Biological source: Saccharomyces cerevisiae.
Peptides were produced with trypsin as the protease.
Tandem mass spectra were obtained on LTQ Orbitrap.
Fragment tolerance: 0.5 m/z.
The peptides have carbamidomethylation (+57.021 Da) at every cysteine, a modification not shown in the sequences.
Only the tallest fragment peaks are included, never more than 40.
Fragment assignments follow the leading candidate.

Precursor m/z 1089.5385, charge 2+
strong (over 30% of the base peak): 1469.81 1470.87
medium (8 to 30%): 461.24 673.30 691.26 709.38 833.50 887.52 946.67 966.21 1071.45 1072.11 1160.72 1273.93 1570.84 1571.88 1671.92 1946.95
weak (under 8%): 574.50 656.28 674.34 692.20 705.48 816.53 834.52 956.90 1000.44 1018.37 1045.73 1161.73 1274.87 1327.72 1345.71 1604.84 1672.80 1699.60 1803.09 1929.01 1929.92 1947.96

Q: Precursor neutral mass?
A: Neutral mass = 2 × (m/z − 1.00728) = 2177.062 Da.

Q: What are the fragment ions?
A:
461.24 → y4
574.50 → y5 +L
705.48 → y6 +M
833.50 → y7 +Q
946.67 → y8 +I
1045.73 → y9 +V
1160.72 → y10 +D
1273.93 → y11 +I
1469.81 → y13 +PV
1570.84 → y14 +T
1671.92 → y15 +T
1803.09 → y16 +M
966.21 → y17(2+) +Q
709.38 → b6
1018.37 → b9 +PVI
1345.71 → b12 +DVI
1604.84 → b14 +QM
1946.95 → b17 +LTQ
816.53 → y7-NH3
691.26 → b6-H2O
887.52 → b8-H2O
1000.44 → b9-H2O
1327.72 → b12-H2O
1929.01 → b17-H2O
834.52 → y7+i
1161.73 → y10+i
1274.87 → y11+i
1470.87 → y13+i
1571.88 → y14+i
1672.80 → y15+i
1947.96 → b17+i

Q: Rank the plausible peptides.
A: SCQMTTPVIDVIQMLTQGR - high